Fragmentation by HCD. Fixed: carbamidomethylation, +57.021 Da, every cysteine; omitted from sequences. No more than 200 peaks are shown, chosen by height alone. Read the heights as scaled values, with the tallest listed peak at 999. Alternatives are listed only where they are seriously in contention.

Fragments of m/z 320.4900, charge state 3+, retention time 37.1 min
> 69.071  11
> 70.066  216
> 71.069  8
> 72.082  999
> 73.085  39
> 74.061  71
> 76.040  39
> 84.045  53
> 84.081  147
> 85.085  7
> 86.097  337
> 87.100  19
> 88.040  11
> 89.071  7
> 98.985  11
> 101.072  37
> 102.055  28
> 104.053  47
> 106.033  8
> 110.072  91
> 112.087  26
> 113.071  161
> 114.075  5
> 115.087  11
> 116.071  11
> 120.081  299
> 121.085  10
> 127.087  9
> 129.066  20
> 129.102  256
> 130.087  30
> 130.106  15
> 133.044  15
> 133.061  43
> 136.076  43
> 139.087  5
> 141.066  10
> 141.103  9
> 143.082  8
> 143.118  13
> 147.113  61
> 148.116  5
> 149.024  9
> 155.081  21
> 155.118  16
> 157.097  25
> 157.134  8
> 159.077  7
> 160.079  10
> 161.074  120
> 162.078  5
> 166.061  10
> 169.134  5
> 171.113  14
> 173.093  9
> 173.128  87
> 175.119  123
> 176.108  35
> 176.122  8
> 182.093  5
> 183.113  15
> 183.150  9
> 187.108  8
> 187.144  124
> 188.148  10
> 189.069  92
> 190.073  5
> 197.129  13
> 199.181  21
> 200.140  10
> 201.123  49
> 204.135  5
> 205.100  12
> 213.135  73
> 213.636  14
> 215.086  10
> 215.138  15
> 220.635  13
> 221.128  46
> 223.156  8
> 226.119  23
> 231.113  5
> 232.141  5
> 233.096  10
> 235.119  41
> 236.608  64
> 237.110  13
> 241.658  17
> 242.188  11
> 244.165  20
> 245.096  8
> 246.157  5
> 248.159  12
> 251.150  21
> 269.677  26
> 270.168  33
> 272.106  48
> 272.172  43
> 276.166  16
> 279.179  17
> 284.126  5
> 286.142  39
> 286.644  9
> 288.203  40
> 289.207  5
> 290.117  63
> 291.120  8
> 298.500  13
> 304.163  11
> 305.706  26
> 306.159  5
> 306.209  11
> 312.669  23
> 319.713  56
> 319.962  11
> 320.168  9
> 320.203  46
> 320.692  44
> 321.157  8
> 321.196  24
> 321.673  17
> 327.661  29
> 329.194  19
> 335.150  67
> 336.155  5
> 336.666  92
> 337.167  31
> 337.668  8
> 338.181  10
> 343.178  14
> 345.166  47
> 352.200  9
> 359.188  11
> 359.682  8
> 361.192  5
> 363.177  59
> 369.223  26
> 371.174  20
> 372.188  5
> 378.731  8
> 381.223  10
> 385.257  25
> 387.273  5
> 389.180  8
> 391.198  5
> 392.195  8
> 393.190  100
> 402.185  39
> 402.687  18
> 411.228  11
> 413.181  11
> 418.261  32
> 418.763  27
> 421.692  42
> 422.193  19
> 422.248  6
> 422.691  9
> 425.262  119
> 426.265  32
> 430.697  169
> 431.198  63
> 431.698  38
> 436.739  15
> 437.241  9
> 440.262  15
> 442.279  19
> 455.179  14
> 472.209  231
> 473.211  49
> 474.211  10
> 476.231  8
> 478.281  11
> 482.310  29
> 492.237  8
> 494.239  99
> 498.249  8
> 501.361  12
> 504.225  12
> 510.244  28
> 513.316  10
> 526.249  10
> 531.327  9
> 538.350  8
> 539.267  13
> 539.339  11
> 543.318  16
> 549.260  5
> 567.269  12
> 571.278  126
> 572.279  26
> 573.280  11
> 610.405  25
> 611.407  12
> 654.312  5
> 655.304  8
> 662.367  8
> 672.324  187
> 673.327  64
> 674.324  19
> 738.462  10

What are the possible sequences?
#1 VGMTVHCR, very strong

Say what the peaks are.
- imm. V, 72.082
- a2, 129.102
- y3, 472.209
- y5, 672.324
- y7 2+, 430.697
- y4, 571.278
- y1, 175.119
- internal GM-CO, 161.074
- internal GM, 189.069
- y5 2+, 336.666
- imm. H, 110.072
- internal TV-CO, 173.128
- imm. T, 74.061
- y2, 335.150
- y3 2+, 236.608
- y5 isotope, 673.327
- internal GMT, 290.117
- y7 2+ isotope, 431.198
- internal TV, 201.123
- y3 isotope, 473.211
- internal GMT-H2O, 272.106
- imm. M, 104.053
- y7-H2O 2+, 421.692
- y6 2+, 402.185
- y4 2+, 286.142
- imm. V isotope, 73.085
- y7 2+ 2nd isotope, 431.698
- y5 2+ isotope, 337.167
- y5-H2O 2+, 327.661
- imm. R-NH3, 112.087
- y4 isotope, 572.279
- b2, 157.097
- b4-H2O, 371.174
- y7-H2O 2+ isotope, 422.193
- y5 2nd isotope, 674.324
- y6 2+ isotope, 402.687
- a2 isotope, 130.106
- imm. C(cam), 133.044
- internal TV-H2O, 183.113
- y3-NH3, 455.179
- y3 2+ isotope, 237.110
- internal MT-CO, 205.100
- y4 2nd isotope, 573.280
- y3 2nd isotope, 474.211
- internal MT, 233.096
- internal MT-H2O, 215.086
- internal TVH, 338.181
- y7-H2O 2+ 2nd isotope, 422.691
- y4 2+ isotope, 286.644
- internal GMT isotope, 291.120
- y5 2+ 2nd isotope, 337.668
- y5-NH3, 655.304
- y1 isotope, 176.122
- internal GM-CO isotope, 162.078
- internal GM isotope, 190.073
- y2 isotope, 336.155
- b2-H2O, 139.087
- y5-H2O, 654.312

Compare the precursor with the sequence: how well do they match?
Since the calculated m/z is 320.4898, the error works out to +0.5 ppm.

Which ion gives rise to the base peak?
m/z 72.082 is due to imm. V, that is, the immonium ion of valine.

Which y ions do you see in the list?
y1, y2, y3, y4, y5, y6 and y7.